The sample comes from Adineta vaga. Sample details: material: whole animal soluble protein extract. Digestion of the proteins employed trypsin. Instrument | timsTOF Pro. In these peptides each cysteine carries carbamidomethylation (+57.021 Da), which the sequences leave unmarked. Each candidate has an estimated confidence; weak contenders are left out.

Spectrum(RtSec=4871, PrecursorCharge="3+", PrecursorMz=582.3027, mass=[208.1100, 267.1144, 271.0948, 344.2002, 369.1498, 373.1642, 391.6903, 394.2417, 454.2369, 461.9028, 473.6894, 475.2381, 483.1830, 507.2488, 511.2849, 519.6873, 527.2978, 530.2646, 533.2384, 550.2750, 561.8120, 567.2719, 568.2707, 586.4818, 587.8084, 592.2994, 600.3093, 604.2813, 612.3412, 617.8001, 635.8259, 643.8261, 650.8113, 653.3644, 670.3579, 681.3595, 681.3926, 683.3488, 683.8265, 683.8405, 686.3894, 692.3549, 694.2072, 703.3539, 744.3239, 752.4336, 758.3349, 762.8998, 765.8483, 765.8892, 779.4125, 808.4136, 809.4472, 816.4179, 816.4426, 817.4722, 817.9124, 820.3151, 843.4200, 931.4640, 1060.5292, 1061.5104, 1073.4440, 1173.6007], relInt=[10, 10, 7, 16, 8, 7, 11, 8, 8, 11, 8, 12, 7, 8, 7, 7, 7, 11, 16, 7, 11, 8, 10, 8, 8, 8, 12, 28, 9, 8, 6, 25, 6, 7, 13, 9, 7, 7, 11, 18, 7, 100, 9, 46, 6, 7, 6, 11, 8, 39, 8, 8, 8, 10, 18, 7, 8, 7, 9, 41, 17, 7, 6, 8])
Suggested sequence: TLFPNLQELVDHYR
Assignment confidence: fairly high
Runners-up: n/a
Formula: C80H121N21O23; Explained intensity: 36%; Backbone bonds with an ion: 6 of 13; Residues the ladder does not order: T1-L2, N5-L6, E8-D11, H12-R14
Explained peaks: y11(2+) (692.3549) | y7 (931.4640) | y12(2+) (765.8892) | y10(2+) (643.8261) | y11-NH3(2+) (683.8405) | b3-H2O (344.2002) | y3 (475.2381) | y8(2+) (530.2646) | y11(3+) (461.9028) | y11-H2O(2+) (683.3488) | b6 (686.3894)